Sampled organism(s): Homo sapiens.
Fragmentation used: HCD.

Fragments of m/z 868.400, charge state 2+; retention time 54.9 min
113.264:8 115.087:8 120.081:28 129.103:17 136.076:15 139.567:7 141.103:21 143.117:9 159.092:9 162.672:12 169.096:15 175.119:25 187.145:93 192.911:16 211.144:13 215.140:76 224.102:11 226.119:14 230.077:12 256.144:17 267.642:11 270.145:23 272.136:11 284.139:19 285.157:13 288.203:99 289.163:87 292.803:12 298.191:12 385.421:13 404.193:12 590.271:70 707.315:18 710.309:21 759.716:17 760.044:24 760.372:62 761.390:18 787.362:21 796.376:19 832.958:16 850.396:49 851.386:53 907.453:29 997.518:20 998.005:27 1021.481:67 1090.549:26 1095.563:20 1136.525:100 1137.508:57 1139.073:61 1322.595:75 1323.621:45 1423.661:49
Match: GSPATWDNFGIWDNR
Match probability: 0.99
Elemental formula: C78H106N22O24; Share of listed intensity explained: 41%; Taxon: Homo sapiens; Measured neutral mass: 1734.785 Da; Order taken from the database: G1-S2, P3-A4, G10-I11
Explained peaks:
  120.08 immonium F
  159.09 immonium W
  175.12 y1
  224.10 b3-H2O
  270.15 internal PAT
  272.14 y2-NH3
  289.16 y2
  404.19 y3
  590.27 y4
  760.37 y6
  787.36 y13-H2O^2+
  796.38 y13^2+
  907.45 y7
  1021.48 y8
  1136.53 y9
  1322.60 y10
  1423.66 y11